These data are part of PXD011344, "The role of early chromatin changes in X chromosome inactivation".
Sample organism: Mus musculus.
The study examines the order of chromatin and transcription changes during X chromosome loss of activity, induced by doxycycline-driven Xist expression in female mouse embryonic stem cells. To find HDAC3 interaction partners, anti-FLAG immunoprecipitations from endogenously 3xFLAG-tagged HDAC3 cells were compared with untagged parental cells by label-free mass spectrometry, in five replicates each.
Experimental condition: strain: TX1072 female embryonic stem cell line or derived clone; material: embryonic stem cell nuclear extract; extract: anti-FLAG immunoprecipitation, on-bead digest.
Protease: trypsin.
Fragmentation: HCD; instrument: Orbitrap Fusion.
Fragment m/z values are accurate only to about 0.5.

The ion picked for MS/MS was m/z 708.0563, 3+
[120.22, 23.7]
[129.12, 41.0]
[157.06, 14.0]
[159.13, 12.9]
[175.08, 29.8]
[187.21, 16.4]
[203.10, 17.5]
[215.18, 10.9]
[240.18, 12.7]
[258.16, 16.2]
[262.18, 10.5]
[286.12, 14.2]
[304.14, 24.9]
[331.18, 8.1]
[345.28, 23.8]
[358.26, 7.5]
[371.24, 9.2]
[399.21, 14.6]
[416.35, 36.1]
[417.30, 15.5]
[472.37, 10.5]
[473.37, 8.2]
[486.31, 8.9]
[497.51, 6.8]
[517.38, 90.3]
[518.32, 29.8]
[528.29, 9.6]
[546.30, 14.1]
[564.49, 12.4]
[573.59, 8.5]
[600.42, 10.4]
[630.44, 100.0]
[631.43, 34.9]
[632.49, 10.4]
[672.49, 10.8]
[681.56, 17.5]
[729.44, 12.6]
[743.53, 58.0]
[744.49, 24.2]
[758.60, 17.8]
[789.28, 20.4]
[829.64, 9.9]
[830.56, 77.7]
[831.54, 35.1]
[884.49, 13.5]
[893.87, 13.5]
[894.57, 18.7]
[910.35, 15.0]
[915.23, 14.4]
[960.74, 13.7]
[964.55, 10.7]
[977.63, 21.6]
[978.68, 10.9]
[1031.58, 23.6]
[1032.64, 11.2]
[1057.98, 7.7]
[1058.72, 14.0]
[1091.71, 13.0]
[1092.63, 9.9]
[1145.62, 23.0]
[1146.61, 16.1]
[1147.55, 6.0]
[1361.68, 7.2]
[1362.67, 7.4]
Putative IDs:
1. SDTLEKPLFNFSLITAGLR	99%
Precursor error: +0.0 ppm; Share of listed intensity explained: 70%; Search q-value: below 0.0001; Precursor neutral mass: 2121.147 Da; Residues whose order the peaks leave open: S1-D2, L4-E5, K6-L8, G17-R19
Fragment assignments:
mz,ion
630.44,y6
517.38,y5
830.56,y8
743.53,y7
416.35,y4
831.54,y8 isotope
631.43,y6 isotope
175.08,y1 or a2
304.14,b3
744.49,y7 isotope
345.28,y3
120.22,imm. F
1031.58,b9
1145.62,b10
977.63,y9
789.28,y14^2+
681.56,b12-H2O^2+
203.10,b2
1146.61,b10 isotope
910.35,y16^2+
399.21,b4-H2O or y4-NH3
286.12,b3-H2O
546.30,b5
157.06,y1-H2O
960.74,y17^2+
884.49,b8
1091.71,y10
564.49,b10-H2O^2+
1032.64,b9 isotope
978.68,y9 isotope
1092.63,y10 isotope
528.29,b5-H2O
573.59,b10^2+
1362.67,b12-NH3
1361.68,b12-H2O